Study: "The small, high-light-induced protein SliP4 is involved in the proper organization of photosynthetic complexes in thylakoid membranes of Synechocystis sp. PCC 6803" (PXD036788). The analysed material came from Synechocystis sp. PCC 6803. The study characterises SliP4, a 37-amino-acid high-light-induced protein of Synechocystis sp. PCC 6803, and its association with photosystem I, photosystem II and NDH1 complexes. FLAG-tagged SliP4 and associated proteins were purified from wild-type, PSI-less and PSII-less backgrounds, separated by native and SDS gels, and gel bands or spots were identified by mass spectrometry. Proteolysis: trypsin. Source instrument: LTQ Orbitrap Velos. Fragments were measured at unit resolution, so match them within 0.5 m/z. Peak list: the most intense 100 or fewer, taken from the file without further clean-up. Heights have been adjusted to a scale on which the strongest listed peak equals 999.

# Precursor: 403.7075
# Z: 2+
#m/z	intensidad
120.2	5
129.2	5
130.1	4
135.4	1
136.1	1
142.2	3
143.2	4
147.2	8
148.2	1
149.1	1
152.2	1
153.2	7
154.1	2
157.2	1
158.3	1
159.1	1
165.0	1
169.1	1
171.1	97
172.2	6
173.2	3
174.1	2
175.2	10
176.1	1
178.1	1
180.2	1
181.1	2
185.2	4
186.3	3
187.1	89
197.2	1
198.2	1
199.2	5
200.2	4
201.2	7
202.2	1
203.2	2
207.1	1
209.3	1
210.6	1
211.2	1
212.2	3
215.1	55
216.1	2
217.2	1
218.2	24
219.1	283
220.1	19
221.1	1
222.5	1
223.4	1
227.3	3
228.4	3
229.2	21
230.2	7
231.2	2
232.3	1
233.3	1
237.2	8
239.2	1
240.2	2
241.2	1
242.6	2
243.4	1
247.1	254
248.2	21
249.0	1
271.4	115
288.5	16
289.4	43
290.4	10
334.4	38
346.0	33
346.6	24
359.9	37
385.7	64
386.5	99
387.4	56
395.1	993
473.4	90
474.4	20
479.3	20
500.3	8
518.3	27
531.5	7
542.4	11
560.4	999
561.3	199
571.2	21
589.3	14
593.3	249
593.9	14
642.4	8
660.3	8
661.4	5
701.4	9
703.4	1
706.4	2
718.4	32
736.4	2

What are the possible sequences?
DMSAIAAK (confident)

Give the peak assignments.
560.4 → y6
395.1 → parent-H2O++
219.1 → a2
247.1 → b2
561.3 → y6 isotope
271.4 → y3-H2O
473.4 → y5
289.4 → y3
518.3 → b5
218.2 → y2
571.2 → b6-H2O
229.2 → b2-H2O
474.4 → y5 isotope

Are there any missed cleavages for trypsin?
No missed cleavages.

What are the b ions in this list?
b2 and b5.

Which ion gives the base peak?
m/z 560.4 is labelled y6, which refers to the last 6 residues (SAIAAK), charge 1+.